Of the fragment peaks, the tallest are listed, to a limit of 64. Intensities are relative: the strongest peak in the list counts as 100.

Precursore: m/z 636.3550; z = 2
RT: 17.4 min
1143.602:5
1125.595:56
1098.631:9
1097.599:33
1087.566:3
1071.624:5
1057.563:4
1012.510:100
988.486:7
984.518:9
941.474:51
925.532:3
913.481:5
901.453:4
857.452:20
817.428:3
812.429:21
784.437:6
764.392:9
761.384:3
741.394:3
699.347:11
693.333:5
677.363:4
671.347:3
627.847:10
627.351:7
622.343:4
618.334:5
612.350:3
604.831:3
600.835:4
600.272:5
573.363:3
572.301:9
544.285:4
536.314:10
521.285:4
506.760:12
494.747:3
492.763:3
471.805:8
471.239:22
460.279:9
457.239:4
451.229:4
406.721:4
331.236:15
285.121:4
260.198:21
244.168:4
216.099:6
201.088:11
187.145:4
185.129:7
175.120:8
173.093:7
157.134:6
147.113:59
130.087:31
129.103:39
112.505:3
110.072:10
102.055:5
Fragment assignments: b9 at 1012.510, y1 at 147.113, b10 at 1125.595, b8 at 941.474, y1-18 at 129.103, a10 at 1097.599, y1-17 at 130.087, b8^2+ at 471.239, y2 at 260.198, b7 at 812.429, y3 at 331.236, b9^2+ at 506.760, b6 at 699.347, b2 at 201.088, precursor-17^2+ at 627.847, y9^2+ at 536.314, a9 at 984.518, y4 at 460.279, a2 at 173.093, precursor-18^2+ at 627.351, int(AI) at 185.129, a7 at 784.437, int(AI-28) at 157.134, b5 at 600.272, a8 at 913.481, y9 at 1071.624, imm E at 102.055, b7^2+ at 406.721, y10^2+ at 600.835, a6 at 671.347, y5 at 573.363
Likeliest peptide: AEENRVIEAIK
Probability: 0.99
Modified residues: none
Mass error: +5.8 ppm
Share of listed intensity explained: 77%
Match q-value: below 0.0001
Source protein: CBS domain protein/ACT domain protein (DVU_2774, Q727T0)
Location: 197-207
Protein's organism: Nitratidesulfovibrio vulgaris
Measured neutral mass: 1270.695 Da

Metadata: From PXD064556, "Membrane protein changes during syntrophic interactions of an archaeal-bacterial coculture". The study covers Nitratidesulfovibrio vulgaris str. Hildenborough and Methanococcus maripaludis S2. The sample: material: whole cells; medium: CCMA medium, anaerobic, 37 °C; time: stationary phase. Cleaved with trypsin. The peptide ions were fragmented by HCD; the mass spectrometer was Orbitrap Exploris 480.